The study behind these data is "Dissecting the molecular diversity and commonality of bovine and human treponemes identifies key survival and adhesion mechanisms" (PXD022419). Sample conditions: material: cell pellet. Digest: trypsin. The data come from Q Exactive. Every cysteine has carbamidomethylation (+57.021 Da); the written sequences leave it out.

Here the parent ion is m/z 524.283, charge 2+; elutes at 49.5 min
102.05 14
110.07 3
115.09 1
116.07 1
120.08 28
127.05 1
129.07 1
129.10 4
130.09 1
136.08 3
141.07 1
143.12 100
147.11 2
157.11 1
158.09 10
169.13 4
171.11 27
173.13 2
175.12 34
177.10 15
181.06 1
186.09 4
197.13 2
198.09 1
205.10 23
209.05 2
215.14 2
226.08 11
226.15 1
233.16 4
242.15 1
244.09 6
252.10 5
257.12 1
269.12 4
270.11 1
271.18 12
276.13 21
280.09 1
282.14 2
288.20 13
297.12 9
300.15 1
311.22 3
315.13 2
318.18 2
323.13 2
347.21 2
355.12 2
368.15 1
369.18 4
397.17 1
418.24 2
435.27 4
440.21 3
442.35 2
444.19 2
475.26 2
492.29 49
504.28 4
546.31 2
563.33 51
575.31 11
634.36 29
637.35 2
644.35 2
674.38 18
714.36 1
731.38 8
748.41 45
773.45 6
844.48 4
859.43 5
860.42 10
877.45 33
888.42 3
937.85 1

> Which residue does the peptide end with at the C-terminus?
It is arginine (R).

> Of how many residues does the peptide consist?
Number of residues: 10.

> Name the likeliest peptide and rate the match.
GLENAAGFIR (0.99)

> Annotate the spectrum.
102.05	E immonium
120.08	F immonium
129.07	AG internal
143.12	a2
157.11	y1-H2O
158.09	y1-NH3
171.11	b2
175.12	y1
177.10	GF-CO internal
186.09	NA internal
205.10	GF internal
226.08	EN-H2O internal
244.09	EN internal
257.12	NAA internal
271.18	y2-NH3
276.13	AGF internal
282.14	b3-H2O
288.20	y2
297.12	ENA-H2O internal
300.15	b3
315.13	ENA internal
318.18	GFI internal
397.17	b4-NH3
418.24	y3-NH3
435.27	y3
475.26	y4-NH3
492.29	y4
546.31	y5-NH3
563.33	y5
634.36	y6
731.38	y7-NH3
748.41	y7
859.43	y8-H2O
860.42	y8-NH3
877.45	y8